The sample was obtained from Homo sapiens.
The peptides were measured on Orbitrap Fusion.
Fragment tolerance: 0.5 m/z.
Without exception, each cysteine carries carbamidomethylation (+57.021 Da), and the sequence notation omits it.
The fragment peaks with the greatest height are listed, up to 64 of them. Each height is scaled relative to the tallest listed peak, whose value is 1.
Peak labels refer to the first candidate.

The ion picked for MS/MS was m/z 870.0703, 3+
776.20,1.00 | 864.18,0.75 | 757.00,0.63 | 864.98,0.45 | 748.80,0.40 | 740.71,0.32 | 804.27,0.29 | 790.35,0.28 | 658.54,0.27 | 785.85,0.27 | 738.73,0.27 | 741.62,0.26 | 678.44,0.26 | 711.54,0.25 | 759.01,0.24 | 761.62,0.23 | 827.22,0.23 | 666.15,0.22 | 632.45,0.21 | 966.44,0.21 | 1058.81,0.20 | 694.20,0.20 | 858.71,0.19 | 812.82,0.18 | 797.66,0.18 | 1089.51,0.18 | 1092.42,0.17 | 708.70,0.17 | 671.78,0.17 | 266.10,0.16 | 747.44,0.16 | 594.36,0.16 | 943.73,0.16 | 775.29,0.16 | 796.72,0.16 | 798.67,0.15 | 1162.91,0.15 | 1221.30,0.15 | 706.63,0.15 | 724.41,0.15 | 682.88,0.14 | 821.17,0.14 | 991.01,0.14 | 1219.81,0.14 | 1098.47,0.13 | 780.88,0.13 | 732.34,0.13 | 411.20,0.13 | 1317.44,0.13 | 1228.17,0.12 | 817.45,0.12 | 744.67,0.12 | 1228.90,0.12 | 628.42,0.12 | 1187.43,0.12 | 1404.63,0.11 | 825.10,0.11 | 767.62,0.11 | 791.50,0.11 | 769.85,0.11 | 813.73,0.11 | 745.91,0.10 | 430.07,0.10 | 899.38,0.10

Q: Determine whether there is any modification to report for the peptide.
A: Yes, the peptide carries a heavy SILAC label on R2, a heavy SILAC label on K4, a heavy SILAC label on K14, a heavy SILAC label on K17 and a heavy SILAC label on K21.

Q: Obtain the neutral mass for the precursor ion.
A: That works out to 2607.189 Da: (m/z − 1.00728) × 3.

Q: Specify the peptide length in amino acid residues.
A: 21 amino acid residues.

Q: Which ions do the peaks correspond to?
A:
678.44	y5
1187.43	y9
594.36	y9++
694.20	y11++ +AE
759.01	y12++ +E
827.22	y20+++
411.20	b3 +ER[Label:13C(6)15N(4)]D
1092.42	b9
711.54	b12++ +EAE
776.20	b13++ +E
1098.47	b18++
1162.91	b19++ +E
266.10	y2-H2O
1089.51	b18-H2O++
747.44	a6
775.29	b6 or y6-H2O
864.18	precursor-H2O+++

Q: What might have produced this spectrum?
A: ER[Label:13C(6)15N(4)]DK[Label:13C(6)15N(2)]EVSDDEAEEK[Label:13C(6)15N(2)]EDK[Label:13C(6)15N(2)]EEEK[Label:13C(6)15N(2)]
Chance of being right: 99%

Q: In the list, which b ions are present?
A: b3, b9, b12, b13, b18 and b19.

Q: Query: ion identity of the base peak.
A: Ion: b13++. m/z: 776.20. Corresponds to the first 13 residues (ERDKEVSDDEAEE), charge 2+.

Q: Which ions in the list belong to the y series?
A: y5, y9, y11, y12 and y20.

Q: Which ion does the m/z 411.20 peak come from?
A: mz=411.20; ion=b3; description=the first 3 residues (ERD), charge 1+